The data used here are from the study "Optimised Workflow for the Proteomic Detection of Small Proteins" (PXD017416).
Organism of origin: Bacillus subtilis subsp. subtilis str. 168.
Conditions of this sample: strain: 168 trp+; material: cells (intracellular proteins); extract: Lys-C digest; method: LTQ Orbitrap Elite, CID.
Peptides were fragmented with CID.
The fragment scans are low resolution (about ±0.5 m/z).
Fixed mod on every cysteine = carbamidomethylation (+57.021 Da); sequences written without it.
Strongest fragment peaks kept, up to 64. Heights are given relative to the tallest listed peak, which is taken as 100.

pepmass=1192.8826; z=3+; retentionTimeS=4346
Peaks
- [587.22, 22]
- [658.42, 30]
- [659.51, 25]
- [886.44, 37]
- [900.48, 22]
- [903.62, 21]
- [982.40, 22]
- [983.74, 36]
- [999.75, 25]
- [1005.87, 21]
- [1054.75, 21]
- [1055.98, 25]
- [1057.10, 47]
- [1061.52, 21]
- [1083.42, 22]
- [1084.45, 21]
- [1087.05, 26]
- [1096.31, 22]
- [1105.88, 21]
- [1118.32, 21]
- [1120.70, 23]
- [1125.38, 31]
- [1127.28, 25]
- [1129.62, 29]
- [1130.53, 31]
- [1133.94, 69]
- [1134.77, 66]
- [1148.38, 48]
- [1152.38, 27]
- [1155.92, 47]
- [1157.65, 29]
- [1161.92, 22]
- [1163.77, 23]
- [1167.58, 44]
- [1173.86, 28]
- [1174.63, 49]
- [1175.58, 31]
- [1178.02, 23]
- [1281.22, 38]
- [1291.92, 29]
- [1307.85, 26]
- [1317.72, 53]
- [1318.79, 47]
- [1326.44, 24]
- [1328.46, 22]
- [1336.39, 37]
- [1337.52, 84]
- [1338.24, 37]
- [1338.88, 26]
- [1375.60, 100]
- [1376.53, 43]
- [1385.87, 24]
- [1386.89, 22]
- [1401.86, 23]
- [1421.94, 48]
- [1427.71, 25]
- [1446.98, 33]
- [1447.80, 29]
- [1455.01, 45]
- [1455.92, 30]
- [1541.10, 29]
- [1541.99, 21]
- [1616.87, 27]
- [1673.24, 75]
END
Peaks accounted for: 587.22 y5, 658.42 y6, 886.44 y8, 1129.62 y10, 1317.72 y12, 1446.98 y13, 1096.31 y20++, 1281.22 y23++, 1338.24 y24++, 1130.53 b20++, 1616.87 b29++, 1673.24 b30++, 1057.10 b19-H2O++, 1318.79 y12 isotope, 1447.80 y13 isotope
Peptide: MSDLLQDVNQQ[Deamidated]LDQTAN[Deamidated]TLESTDQDIANQIRG
P(correct): 10%
Next best: MSDLLQDVNQ[Deamidated]QLDQTAN[Deamidated]TLESTDQDIANQIRG, 10%; MSDLLQDVNQQ[Deamidated]LDQ[Deamidated]TANTLESTDQDIANQIRG, 10%; MSDLLQDVNQ[Deamidated]QLDQ[Deamidated]TANTLESTDQDIANQIRG, 10%
The peaks do not settle the modification site.